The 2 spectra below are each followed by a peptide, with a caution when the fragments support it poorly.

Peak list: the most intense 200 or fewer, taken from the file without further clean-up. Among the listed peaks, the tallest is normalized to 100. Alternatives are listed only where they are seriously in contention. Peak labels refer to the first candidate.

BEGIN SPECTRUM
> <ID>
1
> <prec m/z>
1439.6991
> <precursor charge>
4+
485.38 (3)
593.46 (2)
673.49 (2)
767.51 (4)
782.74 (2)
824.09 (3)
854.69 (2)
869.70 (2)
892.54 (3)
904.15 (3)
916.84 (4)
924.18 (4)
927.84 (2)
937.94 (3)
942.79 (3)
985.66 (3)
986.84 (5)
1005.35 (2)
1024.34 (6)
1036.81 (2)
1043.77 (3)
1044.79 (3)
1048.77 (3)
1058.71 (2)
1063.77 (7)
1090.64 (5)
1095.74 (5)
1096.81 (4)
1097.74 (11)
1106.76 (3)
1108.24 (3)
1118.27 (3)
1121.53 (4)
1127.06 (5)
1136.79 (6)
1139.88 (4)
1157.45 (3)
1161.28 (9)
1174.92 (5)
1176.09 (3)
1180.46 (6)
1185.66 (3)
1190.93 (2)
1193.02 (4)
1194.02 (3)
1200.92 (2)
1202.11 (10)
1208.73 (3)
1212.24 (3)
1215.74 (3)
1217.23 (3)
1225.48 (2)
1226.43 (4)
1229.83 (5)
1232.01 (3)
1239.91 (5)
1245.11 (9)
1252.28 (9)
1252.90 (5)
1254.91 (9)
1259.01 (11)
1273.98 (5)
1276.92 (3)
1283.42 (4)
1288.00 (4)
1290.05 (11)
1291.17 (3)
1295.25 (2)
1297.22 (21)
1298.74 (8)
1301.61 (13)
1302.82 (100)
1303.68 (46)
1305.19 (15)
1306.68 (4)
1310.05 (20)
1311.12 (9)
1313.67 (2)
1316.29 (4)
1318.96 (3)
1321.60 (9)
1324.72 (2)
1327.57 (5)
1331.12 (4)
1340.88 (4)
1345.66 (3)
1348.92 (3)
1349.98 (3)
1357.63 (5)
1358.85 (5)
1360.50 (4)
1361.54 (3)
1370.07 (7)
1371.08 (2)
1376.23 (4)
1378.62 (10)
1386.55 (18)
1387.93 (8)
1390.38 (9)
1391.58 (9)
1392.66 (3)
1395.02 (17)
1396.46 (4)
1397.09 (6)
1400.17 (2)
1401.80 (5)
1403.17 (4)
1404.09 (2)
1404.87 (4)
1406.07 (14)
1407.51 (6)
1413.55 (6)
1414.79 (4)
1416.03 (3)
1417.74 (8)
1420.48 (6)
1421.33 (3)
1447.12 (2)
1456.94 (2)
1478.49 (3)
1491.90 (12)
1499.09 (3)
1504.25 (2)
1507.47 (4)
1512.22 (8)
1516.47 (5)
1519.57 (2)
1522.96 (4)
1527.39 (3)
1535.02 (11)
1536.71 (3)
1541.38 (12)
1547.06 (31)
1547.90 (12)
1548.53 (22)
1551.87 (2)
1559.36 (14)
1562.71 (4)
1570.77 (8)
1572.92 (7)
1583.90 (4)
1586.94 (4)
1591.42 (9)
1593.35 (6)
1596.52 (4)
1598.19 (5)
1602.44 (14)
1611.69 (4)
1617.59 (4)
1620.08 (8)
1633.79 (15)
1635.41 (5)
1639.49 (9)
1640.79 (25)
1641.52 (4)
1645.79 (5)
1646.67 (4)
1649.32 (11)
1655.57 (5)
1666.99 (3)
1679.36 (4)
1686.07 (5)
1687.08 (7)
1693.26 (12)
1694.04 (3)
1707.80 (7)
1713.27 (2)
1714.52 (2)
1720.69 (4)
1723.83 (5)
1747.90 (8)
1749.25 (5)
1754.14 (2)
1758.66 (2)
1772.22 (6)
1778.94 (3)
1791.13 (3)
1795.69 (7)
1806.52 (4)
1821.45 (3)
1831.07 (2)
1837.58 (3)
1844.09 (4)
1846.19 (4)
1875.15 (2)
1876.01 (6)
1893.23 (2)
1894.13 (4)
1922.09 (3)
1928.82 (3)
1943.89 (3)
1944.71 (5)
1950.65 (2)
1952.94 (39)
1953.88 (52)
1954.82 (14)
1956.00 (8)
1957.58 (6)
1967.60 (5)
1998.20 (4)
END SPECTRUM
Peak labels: none
First choice: none found

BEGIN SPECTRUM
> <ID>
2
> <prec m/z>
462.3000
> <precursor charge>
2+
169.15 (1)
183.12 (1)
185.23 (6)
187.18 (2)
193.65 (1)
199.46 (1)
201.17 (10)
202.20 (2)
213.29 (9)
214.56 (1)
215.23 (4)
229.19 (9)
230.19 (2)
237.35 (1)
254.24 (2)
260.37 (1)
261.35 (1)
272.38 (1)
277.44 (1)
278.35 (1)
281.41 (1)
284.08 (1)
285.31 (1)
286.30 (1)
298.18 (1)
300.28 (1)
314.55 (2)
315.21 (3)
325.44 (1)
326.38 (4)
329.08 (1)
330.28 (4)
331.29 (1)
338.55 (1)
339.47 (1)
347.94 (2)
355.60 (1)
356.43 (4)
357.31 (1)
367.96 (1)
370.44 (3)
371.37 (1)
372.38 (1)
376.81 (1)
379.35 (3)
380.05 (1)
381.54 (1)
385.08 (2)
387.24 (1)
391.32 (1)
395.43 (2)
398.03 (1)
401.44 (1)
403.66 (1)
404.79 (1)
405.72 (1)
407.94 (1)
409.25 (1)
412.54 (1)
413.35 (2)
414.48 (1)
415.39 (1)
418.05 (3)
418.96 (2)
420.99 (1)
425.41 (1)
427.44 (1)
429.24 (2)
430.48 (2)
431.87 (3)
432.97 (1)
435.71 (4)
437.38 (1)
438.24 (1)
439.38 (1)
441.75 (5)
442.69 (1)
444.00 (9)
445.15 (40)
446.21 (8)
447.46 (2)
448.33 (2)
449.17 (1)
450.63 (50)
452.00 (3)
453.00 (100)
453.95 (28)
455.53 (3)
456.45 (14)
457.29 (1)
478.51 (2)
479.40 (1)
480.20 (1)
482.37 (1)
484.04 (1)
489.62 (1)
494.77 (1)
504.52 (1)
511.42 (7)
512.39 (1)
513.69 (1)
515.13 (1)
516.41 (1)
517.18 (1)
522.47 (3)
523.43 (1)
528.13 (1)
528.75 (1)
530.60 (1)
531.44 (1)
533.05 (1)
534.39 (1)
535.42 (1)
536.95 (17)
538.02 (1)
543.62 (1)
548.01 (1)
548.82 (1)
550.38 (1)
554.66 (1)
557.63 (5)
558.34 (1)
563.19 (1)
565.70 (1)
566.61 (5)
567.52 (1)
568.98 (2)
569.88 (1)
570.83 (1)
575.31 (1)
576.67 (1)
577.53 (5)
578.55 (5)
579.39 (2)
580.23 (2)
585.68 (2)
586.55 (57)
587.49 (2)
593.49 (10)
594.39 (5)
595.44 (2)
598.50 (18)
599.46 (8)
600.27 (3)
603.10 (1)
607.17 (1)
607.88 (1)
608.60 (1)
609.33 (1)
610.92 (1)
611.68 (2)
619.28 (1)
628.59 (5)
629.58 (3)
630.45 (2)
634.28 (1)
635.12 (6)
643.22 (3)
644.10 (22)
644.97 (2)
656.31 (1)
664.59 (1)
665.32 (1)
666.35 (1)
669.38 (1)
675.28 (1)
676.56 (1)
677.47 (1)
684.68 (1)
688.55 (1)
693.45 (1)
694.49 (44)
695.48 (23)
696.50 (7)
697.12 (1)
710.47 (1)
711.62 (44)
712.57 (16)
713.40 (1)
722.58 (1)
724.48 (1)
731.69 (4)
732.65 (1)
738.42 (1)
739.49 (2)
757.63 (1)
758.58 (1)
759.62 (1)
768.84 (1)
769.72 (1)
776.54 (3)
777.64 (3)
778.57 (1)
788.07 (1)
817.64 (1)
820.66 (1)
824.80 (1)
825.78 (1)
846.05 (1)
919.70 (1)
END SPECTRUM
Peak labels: none
First choice: no confident match

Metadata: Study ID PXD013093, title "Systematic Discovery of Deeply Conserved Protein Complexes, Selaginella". The biological material was derived from Selaginella moellendorffii. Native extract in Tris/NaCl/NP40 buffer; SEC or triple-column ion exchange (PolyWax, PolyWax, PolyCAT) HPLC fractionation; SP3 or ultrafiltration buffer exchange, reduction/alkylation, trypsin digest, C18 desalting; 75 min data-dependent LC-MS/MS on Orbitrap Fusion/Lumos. Sample details: run type: fraction series; material: green tissue; extract: native protein extract, size exclusion chromatography; fraction: SEC fraction 30. Digestion was done with trypsin. MS/MS acquired on Orbitrap Fusion Lumos. Fragment m/z values are accurate only to about 0.5.